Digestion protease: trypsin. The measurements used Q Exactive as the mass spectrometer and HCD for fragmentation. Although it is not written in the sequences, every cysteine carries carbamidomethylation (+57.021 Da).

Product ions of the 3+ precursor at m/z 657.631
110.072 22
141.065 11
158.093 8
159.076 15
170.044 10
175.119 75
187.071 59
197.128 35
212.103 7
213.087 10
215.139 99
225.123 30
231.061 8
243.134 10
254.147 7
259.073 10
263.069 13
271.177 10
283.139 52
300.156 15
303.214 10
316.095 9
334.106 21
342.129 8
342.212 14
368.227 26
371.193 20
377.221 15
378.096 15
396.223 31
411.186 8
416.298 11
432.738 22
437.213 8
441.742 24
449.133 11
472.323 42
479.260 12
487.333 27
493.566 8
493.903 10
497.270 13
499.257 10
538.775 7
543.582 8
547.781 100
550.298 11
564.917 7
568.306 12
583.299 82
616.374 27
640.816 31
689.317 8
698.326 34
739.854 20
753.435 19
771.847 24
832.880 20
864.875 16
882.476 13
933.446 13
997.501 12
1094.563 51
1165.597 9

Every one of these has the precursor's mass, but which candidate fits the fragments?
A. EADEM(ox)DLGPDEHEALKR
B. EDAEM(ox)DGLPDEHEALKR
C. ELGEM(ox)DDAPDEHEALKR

C fits best.

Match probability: 0.99
Fragment annotation: 110.072 is immonium H; 158.093 is y1-NH3; 159.076 is int(GE-CO); 175.119 is y1; 187.071 is int(GE); 213.087 is int(PD); 215.139 is a2; 225.123 is b2-H2O; 231.061 is int(DD); 243.134 is b2; 263.069 is int(M(ox)D); 300.156 is b3; 303.214 is y2; 316.095 is int(GEM(ox)-H2O); 334.106 is int(GEM(ox)); 342.129 is int(PDE); 377.221 is y6++; 378.096 is int(M(ox)DD); 411.186 is b4-H2O; 416.298 is y3; 432.738 is y7-H2O++; 441.742 is y7++; 449.133 is int(GEM(ox)D); 487.333 is y4; 499.257 is y8++; 538.775 is y9-H2O++; 547.781 is y9++; 583.299 is y10++; 616.374 is y5; 640.816 is y11++; 689.317 is y12-H2O++; 698.326 is y12++; 753.435 is y6; 771.847 is y13++; 832.880 is y15-CH4SO++; 864.875 is y15++; 882.476 is y7; 997.501 is y8; 1094.563 is y9; 1165.597 is y10